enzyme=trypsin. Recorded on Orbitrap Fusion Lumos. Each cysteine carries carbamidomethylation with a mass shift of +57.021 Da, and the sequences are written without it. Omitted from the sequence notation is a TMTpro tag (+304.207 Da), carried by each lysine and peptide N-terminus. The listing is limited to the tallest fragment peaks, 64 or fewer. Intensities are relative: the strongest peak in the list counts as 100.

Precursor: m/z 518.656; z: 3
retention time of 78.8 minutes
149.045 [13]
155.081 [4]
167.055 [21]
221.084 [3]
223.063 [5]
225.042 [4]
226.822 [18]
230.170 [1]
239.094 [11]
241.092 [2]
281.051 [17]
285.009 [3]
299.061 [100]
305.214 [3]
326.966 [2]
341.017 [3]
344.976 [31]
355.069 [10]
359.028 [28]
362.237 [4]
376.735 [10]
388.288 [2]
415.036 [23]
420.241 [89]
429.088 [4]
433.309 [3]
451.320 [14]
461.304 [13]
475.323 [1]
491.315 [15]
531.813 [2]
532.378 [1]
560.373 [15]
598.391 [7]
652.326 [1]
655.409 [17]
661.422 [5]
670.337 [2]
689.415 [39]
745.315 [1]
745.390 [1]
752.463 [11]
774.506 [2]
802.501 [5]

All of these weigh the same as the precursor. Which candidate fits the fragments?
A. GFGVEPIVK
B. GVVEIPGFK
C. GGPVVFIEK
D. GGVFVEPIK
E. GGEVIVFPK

B, peptide GVVEIPGFK.

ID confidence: near certain, 99%
Peak labels:
* 305.21 = tag ion
* 362.24 = b1
* 376.74 = y4^2
* 433.31 = a2
* 451.32 = y1
* 461.30 = b2
* 532.38 = a3
* 560.37 = b3
* 598.39 = y2
* 655.41 = y3
* 661.42 = a4
* 689.42 = b4
* 752.46 = y4
* 774.51 = a5
* 802.50 = b5